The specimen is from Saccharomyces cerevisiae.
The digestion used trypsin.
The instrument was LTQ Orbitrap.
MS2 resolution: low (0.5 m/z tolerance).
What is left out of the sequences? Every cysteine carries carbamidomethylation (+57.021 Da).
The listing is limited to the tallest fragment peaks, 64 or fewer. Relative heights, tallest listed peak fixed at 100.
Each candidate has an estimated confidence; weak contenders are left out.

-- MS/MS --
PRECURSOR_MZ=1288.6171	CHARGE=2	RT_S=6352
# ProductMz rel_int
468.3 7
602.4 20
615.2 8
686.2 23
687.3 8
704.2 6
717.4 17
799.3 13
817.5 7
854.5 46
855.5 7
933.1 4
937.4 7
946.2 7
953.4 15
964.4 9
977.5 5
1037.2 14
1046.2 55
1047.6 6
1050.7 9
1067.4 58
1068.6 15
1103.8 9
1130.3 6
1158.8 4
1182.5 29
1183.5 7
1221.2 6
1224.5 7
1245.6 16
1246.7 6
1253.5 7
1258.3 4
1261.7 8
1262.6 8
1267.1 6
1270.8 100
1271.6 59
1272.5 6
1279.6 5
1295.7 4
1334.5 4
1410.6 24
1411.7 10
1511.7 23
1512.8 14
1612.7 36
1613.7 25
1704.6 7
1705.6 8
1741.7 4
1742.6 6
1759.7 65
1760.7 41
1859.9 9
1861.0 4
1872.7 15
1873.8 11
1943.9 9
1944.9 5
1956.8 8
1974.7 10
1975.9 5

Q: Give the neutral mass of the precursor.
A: 2575.220 Da, found by subtracting 1.00728 from the m/z and multiplying the difference by 2.

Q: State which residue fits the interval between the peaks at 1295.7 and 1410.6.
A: With a residue mass of 115.0, aspartate (D) matches the gap of 114.9.

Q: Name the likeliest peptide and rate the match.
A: ELQDFAIFTTDLDNVHDENIAR
Confidence: confident

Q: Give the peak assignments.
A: 1759.7 y15, 1067.4 y9, 1046.2 y18²⁺, 854.5 y7, 1760.7 y15 iso1, 1612.7 y14, 1182.5 y10, 1613.7 y14 iso1, 1410.6 y12, 1511.7 y13, 686.2 b6-H2O, 602.4 y5, 717.4 y6, 1068.6 y9 iso1, 953.4 y8, 1872.7 y16, 1512.8 y13 iso1, 799.3 b7-H2O, 1873.8 y16 iso1, 1974.7 b17, 1411.7 y12 iso1, 1943.9 y17, 1103.8 y19²⁺, 964.4 b8, 1859.9 b16, 1705.6 b15-NH3, 1956.8 b17-H2O, 615.2 b5-H2O, 1253.5 a11, 1183.5 y10 iso1, 855.5 y7 iso1, 1704.6 b15-H2O, 817.5 b7, 468.3 b4-H2O, 704.2 b6, 1047.6 b9-H2O, 1944.9 y17 iso1, 1279.6 precursor-H2O²⁺, 1741.7 y15-H2O, 1295.7 y11, 1861.0 b16 iso1